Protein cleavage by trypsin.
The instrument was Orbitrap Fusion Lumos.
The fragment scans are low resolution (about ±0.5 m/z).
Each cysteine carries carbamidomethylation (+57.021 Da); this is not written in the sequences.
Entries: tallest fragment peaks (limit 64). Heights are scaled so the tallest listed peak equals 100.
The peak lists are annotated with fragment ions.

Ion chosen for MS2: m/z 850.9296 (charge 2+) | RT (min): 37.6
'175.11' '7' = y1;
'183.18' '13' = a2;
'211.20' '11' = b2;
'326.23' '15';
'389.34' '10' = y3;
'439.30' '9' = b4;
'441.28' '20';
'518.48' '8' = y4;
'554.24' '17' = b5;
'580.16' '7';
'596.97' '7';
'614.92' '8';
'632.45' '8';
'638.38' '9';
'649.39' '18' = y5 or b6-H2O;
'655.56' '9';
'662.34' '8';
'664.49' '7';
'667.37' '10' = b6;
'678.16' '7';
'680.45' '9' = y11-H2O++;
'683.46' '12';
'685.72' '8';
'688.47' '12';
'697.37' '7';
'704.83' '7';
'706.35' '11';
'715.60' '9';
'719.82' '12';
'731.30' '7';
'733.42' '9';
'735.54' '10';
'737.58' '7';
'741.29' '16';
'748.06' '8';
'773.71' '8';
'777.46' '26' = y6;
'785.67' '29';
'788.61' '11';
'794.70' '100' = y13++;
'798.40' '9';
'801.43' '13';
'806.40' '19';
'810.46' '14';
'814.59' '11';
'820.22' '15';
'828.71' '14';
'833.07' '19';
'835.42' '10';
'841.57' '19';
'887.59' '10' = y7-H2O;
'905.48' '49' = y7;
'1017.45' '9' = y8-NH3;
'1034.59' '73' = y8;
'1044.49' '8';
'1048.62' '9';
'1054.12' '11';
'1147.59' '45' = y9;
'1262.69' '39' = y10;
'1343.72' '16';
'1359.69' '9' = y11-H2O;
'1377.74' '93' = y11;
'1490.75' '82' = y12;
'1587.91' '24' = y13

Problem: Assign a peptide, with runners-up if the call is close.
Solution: IPLDDLEQQMETLR (confidence 0.99)

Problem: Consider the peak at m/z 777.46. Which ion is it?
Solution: The peak at m/z 777.46 is y6: the last 6 residues (QMETLR), charge 1+.